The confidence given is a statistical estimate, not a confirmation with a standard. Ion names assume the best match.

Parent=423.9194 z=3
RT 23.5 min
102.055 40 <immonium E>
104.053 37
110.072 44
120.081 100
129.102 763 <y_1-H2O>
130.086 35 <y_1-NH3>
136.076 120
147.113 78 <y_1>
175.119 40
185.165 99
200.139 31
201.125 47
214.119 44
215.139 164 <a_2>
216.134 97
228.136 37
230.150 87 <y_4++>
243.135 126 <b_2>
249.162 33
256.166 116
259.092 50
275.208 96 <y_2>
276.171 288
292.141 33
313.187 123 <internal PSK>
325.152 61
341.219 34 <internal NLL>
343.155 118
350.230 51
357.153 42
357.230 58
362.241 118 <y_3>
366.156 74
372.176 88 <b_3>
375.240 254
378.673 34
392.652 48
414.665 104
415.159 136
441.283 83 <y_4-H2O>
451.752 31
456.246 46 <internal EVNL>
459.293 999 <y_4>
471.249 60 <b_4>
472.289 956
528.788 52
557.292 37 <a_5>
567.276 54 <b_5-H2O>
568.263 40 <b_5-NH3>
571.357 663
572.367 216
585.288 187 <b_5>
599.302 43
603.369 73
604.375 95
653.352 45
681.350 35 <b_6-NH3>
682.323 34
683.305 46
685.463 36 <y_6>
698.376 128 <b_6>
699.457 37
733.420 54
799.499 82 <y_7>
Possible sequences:
1. LEEVNLLPSKK (confidence 0.99)
Modifications: none
Mass error: +1.9 ppm
Share of listed intensity explained: 44%
Protein: Cytochrome c domain-containing protein (Celly_0453, F0R9G6)
Stretches of unproven order: L1-E2

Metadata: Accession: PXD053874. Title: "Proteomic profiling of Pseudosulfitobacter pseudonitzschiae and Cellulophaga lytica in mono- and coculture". Species in the dataset: Cellulophaga lytica and Pseudosulfitobacter pseudonitzschiae. Conditions of this sample: material: cells from agar colonies; medium: RMAR agar (1.2% agar). The digest was prepared with trypsin. MS/MS on Orbitrap Exploris 480, fragmentation by HCD.